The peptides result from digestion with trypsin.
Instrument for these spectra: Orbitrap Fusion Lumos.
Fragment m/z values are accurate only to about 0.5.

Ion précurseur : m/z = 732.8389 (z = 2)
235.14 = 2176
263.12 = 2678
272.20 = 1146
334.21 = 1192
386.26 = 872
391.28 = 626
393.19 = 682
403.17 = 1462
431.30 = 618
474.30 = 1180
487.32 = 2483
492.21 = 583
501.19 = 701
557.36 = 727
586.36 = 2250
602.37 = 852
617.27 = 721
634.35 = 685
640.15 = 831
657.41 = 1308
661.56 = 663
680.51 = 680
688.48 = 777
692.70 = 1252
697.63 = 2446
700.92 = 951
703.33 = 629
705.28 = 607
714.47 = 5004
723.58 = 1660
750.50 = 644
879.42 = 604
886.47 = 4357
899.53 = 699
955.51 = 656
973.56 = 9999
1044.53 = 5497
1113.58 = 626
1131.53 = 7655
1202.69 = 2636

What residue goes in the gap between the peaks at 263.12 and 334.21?
The match is alanine (A): gap 71.09, residue mass 71.04.

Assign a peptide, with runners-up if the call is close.
DFASASD(+57.02)GAVTNPR (prob. 90%)

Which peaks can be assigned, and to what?
| m/z | ion |
|---|---|
| 973.56 | y9 |
| 1131.53 | y11 |
| 1044.53 | y10 |
| 714.47 | y7 |
| 886.47 | y8 |
| 263.12 | b2 |
| 1202.69 | y12 |
| 487.32 | y4 |
| 586.36 | y5 |
| 235.14 | a2 |
| 403.17 | b4-H2O |
| 657.41 | y6 |
| 334.21 | b3 |
| 474.30 | b5-H2O |
| 272.20 | y2 |
| 386.26 | y3 |
| 557.36 | y11-H2O++ |
| 393.19 | a4 |
| 955.51 | y9-H2O |
| 1113.58 | y11-H2O |
| 879.42 | b9 |
| 492.21 | b5 |

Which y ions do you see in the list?
y2, y3, y4, y5, y6, y7, y8, y9, y10, y11 and y12.